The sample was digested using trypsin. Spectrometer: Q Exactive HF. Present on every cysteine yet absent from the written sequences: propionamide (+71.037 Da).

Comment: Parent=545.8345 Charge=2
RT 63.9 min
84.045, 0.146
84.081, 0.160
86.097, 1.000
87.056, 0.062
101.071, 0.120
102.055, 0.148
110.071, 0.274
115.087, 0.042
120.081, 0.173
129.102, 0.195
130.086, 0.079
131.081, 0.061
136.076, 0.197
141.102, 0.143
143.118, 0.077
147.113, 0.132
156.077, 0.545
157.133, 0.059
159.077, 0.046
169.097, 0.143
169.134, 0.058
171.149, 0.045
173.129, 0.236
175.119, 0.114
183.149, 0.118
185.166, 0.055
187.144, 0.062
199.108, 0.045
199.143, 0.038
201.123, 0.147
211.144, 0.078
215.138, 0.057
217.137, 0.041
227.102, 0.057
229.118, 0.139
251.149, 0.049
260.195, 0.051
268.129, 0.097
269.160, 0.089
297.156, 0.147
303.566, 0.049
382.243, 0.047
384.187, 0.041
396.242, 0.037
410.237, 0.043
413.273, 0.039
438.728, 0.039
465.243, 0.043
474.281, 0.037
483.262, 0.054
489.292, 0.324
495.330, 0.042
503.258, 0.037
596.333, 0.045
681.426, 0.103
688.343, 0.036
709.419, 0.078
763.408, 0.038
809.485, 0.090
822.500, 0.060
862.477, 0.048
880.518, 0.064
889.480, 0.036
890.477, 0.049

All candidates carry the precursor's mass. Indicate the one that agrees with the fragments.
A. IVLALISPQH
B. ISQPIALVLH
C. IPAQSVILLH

C, sequence IPAQSVILLH.

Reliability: 0.99
Assigned peaks: y1 156.08; y2 269.16; y3 382.24; y4 495.33; y6 681.43; y7 809.49; y8 880.52; y9++ 489.29; b2 211.14; b4 410.24; b6 596.33; b7 709.42; b8 822.50; y2-H2O 251.15; y7-H2O++ 396.24; a2 183.15; internal-PA-CO 141.10; internal-PA 169.10; internal-PAQ 297.16; internal-PAQS 384.19; internal-SVIL 413.27; imm(Q-NH3) 84.05; imm(L/I) 86.10; imm(Q) 101.07; imm(H) 110.07